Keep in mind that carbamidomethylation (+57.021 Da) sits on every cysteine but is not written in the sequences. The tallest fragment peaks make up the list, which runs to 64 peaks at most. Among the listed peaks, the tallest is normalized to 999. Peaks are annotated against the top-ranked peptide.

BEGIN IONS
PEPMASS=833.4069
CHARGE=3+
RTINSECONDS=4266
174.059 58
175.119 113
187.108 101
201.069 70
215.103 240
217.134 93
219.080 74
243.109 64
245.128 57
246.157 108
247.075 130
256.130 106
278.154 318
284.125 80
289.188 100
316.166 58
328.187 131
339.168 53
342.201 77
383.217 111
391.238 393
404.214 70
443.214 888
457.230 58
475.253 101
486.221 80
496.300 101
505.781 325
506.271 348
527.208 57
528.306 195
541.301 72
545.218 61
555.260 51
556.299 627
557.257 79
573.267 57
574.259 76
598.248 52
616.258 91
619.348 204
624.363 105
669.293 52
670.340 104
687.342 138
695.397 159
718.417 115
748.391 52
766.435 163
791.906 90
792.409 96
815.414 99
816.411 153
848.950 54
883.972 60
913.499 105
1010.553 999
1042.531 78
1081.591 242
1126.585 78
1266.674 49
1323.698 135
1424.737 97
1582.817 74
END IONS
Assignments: 1010.55: y9, 505.78: y9++, 1081.59: y10, 766.44: y7, 695.40: y6, 1323.70: y13, 247.08: b2, 175.12: y1, 383.22: y3, 246.16: y2, 256.13: internal PAS, 913.50: y8, 624.36: y5, 496.30: y4, 1424.74: y14, 792.41: y16++ M+1, 791.91: y16++, 486.22: internal PASTE, 284.13: internal DPA, 557.26: internal PASTEA, 1126.59: y23++, 1042.53: y21++, 1582.82: y16, 219.08: a2, 541.30: y10++, 243.11: internal GGQ, 883.97: y18++, 316.17: internal APF, 748.39: y15++, 1266.67: y12
Suggested sequence: MDPASTEALSATGGQAPFAAQLHAR (99%)
Elemental formula: C106H168N32O36S
Theoretical neutral mass: 2497.2020 Da
Precursor mass error: -1.2 ppm
Intensity explained: 43%
Cleavages seen: 18 of 24
Source protein: Transcriptional regulator, GntR family (Pden_2752, A1B5P2)
Protein positions: 1-25
Protein's organism: Paracoccus denitrificans

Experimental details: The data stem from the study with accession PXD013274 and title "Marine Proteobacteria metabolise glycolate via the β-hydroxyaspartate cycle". The sample comes from Paracoccus denitrificans PD1222. Experimental condition: strain: PD1222; material: cells; time: mid-exponential phase; extract: SDS lysate, tryptic peptides (SP3). Protease used: trypsin. Instrument = Q Exactive.